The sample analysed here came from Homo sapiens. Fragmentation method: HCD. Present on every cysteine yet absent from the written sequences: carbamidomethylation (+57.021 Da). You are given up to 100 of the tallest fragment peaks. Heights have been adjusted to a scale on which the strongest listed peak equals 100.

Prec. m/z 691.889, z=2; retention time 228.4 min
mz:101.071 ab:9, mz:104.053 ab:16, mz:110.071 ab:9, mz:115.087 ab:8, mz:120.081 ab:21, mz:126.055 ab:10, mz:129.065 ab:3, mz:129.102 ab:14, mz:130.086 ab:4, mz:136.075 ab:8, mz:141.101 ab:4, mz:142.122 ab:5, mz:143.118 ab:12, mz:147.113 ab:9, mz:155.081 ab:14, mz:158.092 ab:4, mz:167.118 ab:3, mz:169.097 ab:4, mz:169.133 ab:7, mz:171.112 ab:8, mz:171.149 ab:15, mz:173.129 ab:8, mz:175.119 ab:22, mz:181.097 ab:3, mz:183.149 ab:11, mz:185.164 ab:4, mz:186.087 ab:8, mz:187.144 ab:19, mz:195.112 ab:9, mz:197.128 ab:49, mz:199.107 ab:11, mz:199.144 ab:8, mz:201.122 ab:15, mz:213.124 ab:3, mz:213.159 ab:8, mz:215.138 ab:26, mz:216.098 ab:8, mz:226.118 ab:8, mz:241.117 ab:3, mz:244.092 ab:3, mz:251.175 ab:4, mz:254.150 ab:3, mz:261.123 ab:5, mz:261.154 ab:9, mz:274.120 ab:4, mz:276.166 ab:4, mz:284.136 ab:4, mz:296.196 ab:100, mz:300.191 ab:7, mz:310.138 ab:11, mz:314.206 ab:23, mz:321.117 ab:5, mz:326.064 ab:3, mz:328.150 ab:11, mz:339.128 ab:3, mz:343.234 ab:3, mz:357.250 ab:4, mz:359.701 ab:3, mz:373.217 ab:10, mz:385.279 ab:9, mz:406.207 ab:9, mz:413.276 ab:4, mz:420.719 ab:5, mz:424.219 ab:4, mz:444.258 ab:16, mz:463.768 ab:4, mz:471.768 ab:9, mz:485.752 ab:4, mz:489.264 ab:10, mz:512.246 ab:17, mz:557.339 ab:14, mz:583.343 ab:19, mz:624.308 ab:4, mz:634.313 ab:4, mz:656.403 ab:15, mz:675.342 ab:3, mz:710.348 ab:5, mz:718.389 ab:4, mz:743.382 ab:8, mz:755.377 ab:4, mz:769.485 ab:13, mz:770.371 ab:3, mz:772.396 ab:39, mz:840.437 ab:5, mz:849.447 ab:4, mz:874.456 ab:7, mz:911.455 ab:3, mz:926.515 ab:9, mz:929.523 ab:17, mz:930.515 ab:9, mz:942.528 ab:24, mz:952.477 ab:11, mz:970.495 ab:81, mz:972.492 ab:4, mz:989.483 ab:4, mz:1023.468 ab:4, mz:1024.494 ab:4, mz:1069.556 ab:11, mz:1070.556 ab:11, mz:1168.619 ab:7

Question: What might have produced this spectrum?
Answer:
#1 ITVVPTPWLDNK - 0.99

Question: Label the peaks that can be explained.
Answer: 129.102 y(1)-H2O+, 130.086 y(1)-NH3+, 147.113 y(1)+, 187.144 a(2)+, 197.128 b(2)-H2O+, 215.138 b(2)+, 261.154 y(2)+, 296.196 b(3)-H2O+, 300.191 TVV internal, 314.206 b(3)+, 385.279 a(4)+, 413.276 b(4)+, 485.752 y(8)++, 489.264 y(4)+, 512.246 PWLD internal, 675.342 y(5)+, 710.348 PTPWLD internal, 772.396 y(6)+, 952.477 y(8)-H2O+, 970.495 y(8)+, 1069.556 y(9)+, 1070.556 y(9)+ isotope